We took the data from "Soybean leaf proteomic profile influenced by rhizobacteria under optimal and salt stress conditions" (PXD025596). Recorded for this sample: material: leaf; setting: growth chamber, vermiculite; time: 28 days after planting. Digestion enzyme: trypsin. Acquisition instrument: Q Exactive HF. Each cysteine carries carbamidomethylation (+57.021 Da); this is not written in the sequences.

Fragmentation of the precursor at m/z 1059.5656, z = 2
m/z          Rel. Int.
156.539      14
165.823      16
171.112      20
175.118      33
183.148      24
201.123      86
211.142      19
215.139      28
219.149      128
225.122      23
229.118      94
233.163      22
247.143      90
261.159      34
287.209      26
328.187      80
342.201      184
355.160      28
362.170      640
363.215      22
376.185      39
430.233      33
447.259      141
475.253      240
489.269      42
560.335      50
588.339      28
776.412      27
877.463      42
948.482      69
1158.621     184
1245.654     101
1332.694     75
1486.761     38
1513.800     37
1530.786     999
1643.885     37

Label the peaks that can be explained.
175.118 y1 +R
948.482 y8
1158.621 y10 +PI
1245.654 y11 +S
1332.694 y12 +S
1530.786 y14 +PT
247.143 b2 +FV
362.170 b3 +D
475.253 b4 +L
588.339 b5 +L
219.149 a2
447.259 a4
183.148 int(LP-CO)
201.123 int(DL-CO)
211.142 int(LP)
229.118 int(DL)
328.187 int(VDL)
342.201 int(DLL)

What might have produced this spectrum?
FVDLLPTSSPIATTTWNVR
Reliability: almost certain, 99%
Competing matches: none close